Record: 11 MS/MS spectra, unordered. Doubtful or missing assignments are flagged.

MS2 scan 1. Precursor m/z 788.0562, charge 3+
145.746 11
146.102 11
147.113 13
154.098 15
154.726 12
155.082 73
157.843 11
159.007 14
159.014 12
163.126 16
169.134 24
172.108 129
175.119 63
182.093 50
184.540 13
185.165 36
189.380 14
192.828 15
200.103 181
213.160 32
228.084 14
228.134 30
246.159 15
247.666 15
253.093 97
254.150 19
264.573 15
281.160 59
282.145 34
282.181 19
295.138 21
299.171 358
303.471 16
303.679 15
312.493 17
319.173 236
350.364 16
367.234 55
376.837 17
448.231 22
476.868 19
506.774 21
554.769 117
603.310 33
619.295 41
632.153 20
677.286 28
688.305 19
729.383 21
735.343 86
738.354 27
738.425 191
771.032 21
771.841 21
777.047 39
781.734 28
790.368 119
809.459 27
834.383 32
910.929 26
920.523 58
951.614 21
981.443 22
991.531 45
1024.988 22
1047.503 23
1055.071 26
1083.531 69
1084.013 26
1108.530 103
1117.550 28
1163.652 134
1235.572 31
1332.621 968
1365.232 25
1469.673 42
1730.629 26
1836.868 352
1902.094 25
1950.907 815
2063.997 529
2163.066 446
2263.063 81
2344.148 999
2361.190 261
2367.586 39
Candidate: QAVINGPNVHPGASMVINEDGSR - almost certain
Mods: none
Elemental formula: C98H160N32O34S
Monoisotopic mass: 2361.1495 Da
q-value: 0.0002
Protein's organism: Mus musculus
Precursor neutral mass: 2361.147 Da
Residues the ladder does not order: G6-V9, G12-V16, N18-D20, G21-S22
Assigned peaks:
int GP 155.082
a2 172.108
y1 175.119
b2-H2O 182.093
int VI-CO 185.165
b2 200.103
int VI 213.160
int IN 228.134
b3-H2O 281.160
b3-NH3 282.145
b3 299.171
y3 319.173
int PNVH 448.231
b10-H2O(2+) 506.774
y6 677.286
y14(2+) 735.343
y7 790.368
y22(2+) 1117.550
y12 1235.572
y13 1332.621
y14 1469.673
y18 1836.868
y19 1950.907
y20 2063.997
y21 2163.066

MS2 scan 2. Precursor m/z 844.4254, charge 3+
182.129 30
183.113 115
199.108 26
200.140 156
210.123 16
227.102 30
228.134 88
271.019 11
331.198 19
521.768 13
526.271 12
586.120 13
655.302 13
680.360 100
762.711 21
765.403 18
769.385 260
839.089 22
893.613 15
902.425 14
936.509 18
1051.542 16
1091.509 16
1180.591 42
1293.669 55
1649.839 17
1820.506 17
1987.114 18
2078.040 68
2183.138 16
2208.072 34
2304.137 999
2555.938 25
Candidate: QVPEGGSQVQEVLEDQKPVSYSK - highly likely
Mods: none
Elemental formula: C109H175N29O40
Monoisotopic mass: 2530.2551 Da
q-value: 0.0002
Protein's organism: Mus musculus
Precursor neutral mass: 2530.254 Da
Residues the ladder does not order: Q1-V2, P3-E4, G5-S7, Q8-V9, Q10-V12, Q16-K17, P18-S20, Y21-K23
Assigned peaks:
y3(2+) 199.108
a2 200.140
b2-H2O 210.123
int PE 227.102
b2 228.134
y9(2+) 526.271
b7 655.302
y6 680.360
y8 936.509
y9 1051.542
y10 1180.591
y11 1293.669
y14 1649.839
y19 2078.040
y21 2304.137

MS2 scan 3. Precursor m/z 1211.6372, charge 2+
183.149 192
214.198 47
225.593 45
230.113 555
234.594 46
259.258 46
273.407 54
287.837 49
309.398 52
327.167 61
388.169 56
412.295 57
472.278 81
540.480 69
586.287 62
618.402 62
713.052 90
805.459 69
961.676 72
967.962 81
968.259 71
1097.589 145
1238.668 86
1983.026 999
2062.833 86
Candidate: TQPIPAPVEDSVSSTIEAKPDLK - about even
Precursor neutral mass: 2421.260 Da
Assigned peaks:
b2 230.113
b3 327.167
y4 472.278
y19 1983.026

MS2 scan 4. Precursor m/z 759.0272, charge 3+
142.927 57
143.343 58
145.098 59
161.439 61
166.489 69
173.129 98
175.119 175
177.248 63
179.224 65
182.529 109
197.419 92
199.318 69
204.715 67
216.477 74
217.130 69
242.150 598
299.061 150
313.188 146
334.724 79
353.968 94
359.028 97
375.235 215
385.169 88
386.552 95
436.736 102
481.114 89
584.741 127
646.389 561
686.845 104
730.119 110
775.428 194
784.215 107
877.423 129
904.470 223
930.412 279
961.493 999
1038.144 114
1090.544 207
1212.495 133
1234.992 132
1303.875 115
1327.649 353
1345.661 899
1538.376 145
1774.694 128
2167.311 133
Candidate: LQAQTSEGDPGTEGEEGTITVR - highly likely
Mods: none
Elemental formula: C92H151N27O40
Monoisotopic mass: 2274.0612 Da
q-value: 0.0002
Protein's organism: Mus musculus
Precursor neutral mass: 2274.060 Da
Residues the ladder does not order: L1-Q2, Q4-D9, P10-T12, G17-I19, T20-V21
Assigned peaks:
y1 175.119
b2 242.150
b3 313.188
y3 375.235
int PGTE 385.169
y6 646.389
y7 775.428
y8 904.470
b9 930.412
y9 961.493
y10 1090.544
y13-H2O 1327.649
y13 1345.661

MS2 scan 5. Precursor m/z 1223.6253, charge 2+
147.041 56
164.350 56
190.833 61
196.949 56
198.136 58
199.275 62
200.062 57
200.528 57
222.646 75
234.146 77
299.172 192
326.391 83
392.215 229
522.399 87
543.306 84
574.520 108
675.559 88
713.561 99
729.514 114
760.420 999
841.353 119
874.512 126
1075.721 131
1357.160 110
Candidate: AVQLMQQMANSNGSILPSALSASK - about even
Precursor neutral mass: 2445.236 Da
Assigned peaks:
y2 234.146
b3 299.172
y4 392.215
b5 543.306
y8 760.420

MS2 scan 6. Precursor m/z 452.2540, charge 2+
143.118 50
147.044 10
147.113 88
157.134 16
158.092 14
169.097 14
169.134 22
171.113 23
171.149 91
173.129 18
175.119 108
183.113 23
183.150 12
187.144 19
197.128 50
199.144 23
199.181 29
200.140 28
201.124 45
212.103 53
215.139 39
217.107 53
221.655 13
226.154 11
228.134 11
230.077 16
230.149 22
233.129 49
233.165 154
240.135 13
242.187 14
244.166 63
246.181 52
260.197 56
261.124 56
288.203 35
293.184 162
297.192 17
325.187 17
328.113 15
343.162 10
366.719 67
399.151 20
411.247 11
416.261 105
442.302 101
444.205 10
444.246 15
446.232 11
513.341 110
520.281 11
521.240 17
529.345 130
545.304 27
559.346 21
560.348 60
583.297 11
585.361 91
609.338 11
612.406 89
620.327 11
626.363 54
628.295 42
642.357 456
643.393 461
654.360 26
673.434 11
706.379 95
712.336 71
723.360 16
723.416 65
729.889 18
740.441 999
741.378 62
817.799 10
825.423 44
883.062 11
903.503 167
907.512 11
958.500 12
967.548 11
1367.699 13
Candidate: YPNLQLR - almost certain
Mods: none
Elemental formula: C41H66N12O11
Monoisotopic mass: 902.4974 Da
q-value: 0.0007
Protein's organism: Mus musculus
Precursor neutral mass: 902.493 Da
Residues the ladder does not order: none
Assigned peaks:
y1-NH3 158.092
y1 175.119
a2 233.129
b2 261.124
y2 288.203
int PNL 325.187
y3 416.261
y4 529.345
y5-NH3 626.363
y5 643.393
y6-NH3 723.416
y6 740.441
p 903.503

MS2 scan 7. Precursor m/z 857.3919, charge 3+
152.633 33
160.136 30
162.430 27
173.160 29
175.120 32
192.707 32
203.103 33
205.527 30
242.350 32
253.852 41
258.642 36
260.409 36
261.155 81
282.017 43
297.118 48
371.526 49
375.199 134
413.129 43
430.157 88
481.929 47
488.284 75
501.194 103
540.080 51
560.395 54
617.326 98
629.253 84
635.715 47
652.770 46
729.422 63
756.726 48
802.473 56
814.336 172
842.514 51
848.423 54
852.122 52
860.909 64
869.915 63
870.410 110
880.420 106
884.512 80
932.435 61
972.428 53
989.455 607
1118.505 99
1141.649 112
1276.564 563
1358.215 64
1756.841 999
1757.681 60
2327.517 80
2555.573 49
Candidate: DEQGAQGQPGVGAVGTEGEGEELNGGK - highly likely
Mods: none
Elemental formula: C103H164N32O45
Monoisotopic mass: 2569.1528 Da
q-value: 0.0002
Protein's organism: Mus musculus
Precursor neutral mass: 2569.154 Da
Residues the ladder does not order: D1-G4, G7-Q8, P9-V14, G15-T16, E19-E21, G25-K27
Assigned peaks:
y3 261.155
y4 375.199
b4-NH3 413.129
b4 430.157
y5 488.284
b5 501.194
y6 617.326
b6 629.253
b8 814.336
y19-H2O(2+) 869.915
y19-NH3(2+) 870.410
y9 932.435
y10-NH3 972.428
y10 989.455
y11 1118.505
y13 1276.564
y19 1756.841

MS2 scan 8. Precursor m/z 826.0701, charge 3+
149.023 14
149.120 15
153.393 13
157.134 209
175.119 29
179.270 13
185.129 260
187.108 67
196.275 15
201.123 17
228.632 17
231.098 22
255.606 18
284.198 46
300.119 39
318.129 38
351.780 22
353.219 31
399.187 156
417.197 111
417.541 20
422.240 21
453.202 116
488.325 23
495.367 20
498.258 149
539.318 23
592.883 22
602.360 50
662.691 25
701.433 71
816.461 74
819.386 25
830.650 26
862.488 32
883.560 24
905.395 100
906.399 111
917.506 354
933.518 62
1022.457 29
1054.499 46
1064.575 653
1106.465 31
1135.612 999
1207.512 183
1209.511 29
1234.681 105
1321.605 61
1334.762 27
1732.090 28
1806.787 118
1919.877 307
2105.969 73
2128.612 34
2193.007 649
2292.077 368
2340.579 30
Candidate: ALVSSVIDSFHITSNPSASESGDR - highly likely
Mods: none
Elemental formula: C104H166N30O40
Monoisotopic mass: 2475.1878 Da
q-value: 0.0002
Protein's organism: Mus musculus
Precursor neutral mass: 2475.188 Da
Residues the ladder does not order: A1-L2, S5-V6, D8-I12, S14-N15, P16-D23
Assigned peaks:
a2 157.134
y1 175.119
b2 185.129
int VS 187.108
b3 284.198
b4-H2O 353.219
y9(2+) 453.202
b6-H2O 539.318
y9 905.395
y9+i 906.399
y11 1106.465
y12 1207.512
y17 1806.787
y18 1919.877
y20 2105.969
y21 2193.007
y22 2292.077

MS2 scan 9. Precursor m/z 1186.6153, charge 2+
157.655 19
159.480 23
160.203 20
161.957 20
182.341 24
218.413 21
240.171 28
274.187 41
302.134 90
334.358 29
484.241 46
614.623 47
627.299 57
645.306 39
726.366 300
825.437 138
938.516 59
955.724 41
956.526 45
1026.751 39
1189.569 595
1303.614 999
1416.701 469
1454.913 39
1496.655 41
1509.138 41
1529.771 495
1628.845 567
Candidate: SDVLETVVLINPSDEAVSTEVR - highly likely
Mods: none
Elemental formula: C101H170N26O39
Monoisotopic mass: 2371.2118 Da
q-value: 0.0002
Protein's organism: Mus musculus
Precursor neutral mass: 2371.216 Da
Residues the ladder does not order: S1-V3, L4-T6, P12-E20, V21-R22
Assigned peaks:
y2 274.187
b3 302.134
b6-H2O 627.299
b6 645.306
b7-H2O 726.366
b8-H2O 825.437
b9-H2O 938.516
b9 956.526
y11 1189.569
y12 1303.614
y13 1416.701
y14 1529.771
y15 1628.845

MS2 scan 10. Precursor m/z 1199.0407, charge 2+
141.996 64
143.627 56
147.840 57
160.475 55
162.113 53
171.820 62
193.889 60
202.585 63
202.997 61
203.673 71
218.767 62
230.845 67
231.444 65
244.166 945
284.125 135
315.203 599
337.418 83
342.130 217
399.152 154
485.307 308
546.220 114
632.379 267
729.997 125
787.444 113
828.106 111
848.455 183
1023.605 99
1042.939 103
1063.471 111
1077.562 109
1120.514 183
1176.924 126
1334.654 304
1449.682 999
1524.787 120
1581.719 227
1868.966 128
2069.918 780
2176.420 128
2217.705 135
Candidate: SALGPEDFMDEEDLSEFGIAPK - highly likely
Mods: none
Elemental formula: C105H157N23O39S
Monoisotopic mass: 2396.0730 Da
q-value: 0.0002
Protein's organism: Mus musculus
Precursor neutral mass: 2396.067 Da
Residues the ladder does not order: S1-L3, G4-M9, E11-L14, S15-E16, G18-I19, P21-K22
Assigned peaks:
y2 244.166
int GPE 284.125
y3 315.203
int PED 342.130
int GPED 399.152
y5 485.307
y6 632.379
y8 848.455
y19(2+) 1063.471
y12 1334.654
y13 1449.682

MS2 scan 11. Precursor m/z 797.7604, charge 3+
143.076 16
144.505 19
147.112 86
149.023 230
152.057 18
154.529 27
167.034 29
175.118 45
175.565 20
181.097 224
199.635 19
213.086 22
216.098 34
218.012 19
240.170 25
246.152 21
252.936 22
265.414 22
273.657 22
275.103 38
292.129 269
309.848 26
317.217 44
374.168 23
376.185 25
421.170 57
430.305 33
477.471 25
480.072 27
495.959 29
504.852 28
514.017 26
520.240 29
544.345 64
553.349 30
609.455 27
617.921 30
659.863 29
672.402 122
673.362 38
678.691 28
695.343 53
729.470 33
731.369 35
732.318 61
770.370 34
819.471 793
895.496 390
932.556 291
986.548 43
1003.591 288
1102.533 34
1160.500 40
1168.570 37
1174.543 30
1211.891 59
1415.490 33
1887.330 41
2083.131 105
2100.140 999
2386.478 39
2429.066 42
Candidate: YQEVVRPDVSSQAIFQNLGIK - almost certain
Mods: none
Elemental formula: C107H171N29O33
Monoisotopic mass: 2390.2594 Da
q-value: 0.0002
Protein's organism: Mus musculus
Precursor neutral mass: 2390.259 Da
Residues the ladder does not order: Y1-Q2, V5-Q12, G19-I20
Assigned peaks:
y1 147.112
int PD 213.086
int SQ 216.098
b2-NH3 275.103
b2 292.129
y3 317.217
int SSQA 374.168
b3 421.170
y4 430.305
b4 520.240
y5 544.345
y6 672.402
y7 819.471
y8 932.556
y9 1003.591
y19-NH3 2083.131
y19 2100.140

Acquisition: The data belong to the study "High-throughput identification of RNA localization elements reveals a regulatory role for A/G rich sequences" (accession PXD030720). The sample is from Mus musculus. The study identifies RNA sequence elements in mouse 3′ UTRs that direct transcripts to neurites, using a massively parallel reporter assay in neuronal cell lines. Proteins binding the identified localization elements were found by pull-down with desthiobiotinylated RNA probes from lysates of differentiated CAD or N2a cells, followed by LC-MS/MS. The digestion used trypsin. The data come from Q Exactive HF. Where isotope peaks gave a fragment's charge, it was converted to its singly charged m/z.